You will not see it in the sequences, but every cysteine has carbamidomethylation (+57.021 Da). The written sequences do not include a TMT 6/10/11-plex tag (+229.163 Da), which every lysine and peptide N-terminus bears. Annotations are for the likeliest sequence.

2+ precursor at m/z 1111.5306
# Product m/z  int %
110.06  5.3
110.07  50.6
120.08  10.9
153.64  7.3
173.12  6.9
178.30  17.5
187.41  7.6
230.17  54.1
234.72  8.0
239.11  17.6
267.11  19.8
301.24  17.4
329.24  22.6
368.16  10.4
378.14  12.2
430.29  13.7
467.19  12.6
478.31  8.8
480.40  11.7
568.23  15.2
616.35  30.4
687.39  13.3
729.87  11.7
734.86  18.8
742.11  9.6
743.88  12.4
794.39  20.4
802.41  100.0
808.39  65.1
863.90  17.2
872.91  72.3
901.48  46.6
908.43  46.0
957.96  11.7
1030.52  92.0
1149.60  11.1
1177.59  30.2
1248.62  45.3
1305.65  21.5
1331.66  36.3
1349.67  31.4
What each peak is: 329.24 -> b1 +V | 430.29 -> b2 +T | 616.35 -> b4 +GE | 687.39 -> b5 +A | 802.41 -> b6 +D | 901.48 -> b7 +V | 1030.52 -> b8 +E | 1177.59 -> b9 +F | 1248.62 -> b10 +A | 1349.67 -> b11 +T | 743.88 -> b12 2+ +H | 808.39 -> b13 2+ +E | 872.91 -> b14 2+ +E | 908.43 -> b15 2+ +A | 957.96 -> b16 2+ +V | 1331.66 -> b11-H2O | 734.86 -> b12-H2O 2+ | 863.90 -> b14-H2O 2+ | 301.24 -> a1 | 1149.60 -> a9 | 239.11 -> int(TH) | 267.11 -> int(HE) | 368.16 -> int(THE) | 110.07 -> Imm-H | 120.08 -> Imm-F | 230.17 -> cleaved tag
Likeliest peptide: VTGEADVEFATHEEAVAAM[Oxidation] (99%)
Modifications: oxidation on M19
Elemental formula: C92[13C]4H149N22[15N]O35S
Theoretical neutral mass: 2221.0412 Da
Precursor error: +2.5 ppm
Explained intensity: 84%
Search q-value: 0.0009
Observed mass: 2221.047 Da
Specificity: one end was not made by the enzyme
Stretches of unproven order: G3-E4, A17-M19

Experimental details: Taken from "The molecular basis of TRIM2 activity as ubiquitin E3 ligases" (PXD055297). The study covers Homo sapiens and Mus musculus. The sample: method: TMT isobaric labelling, high pH reversed-phase fractionation, nanoLC-MS/MS DDA; fraction: fraction 3. Proteins were subjected to digestion with trypsin. The method of fragmentation was HCD.